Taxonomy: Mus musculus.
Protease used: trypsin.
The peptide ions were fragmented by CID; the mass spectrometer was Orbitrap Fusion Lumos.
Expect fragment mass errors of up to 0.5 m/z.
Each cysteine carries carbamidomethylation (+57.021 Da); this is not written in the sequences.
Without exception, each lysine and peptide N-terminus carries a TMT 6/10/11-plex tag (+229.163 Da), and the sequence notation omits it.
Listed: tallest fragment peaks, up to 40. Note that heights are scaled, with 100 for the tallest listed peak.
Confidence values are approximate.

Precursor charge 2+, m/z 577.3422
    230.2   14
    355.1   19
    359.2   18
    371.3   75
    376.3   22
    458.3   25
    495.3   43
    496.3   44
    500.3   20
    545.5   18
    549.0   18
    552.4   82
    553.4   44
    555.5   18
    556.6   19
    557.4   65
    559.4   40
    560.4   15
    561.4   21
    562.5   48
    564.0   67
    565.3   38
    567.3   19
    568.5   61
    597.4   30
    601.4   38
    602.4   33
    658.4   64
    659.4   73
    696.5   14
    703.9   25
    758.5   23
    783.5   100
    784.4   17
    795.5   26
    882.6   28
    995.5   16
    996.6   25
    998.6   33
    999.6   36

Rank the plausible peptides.
EVVPEVPR [near certain, 99%]

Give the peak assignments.
- b(5), 783.5
- y(3), 371.3
- b(3), 557.4
- parent-H2O^2, 568.5
- y(5), 597.4
- b(6), 882.6
- y(7), 795.5
- b(2), 458.3
- y(4), 500.3
- b(1), 359.2
- b(5) isotope, 784.4
- y(6), 696.5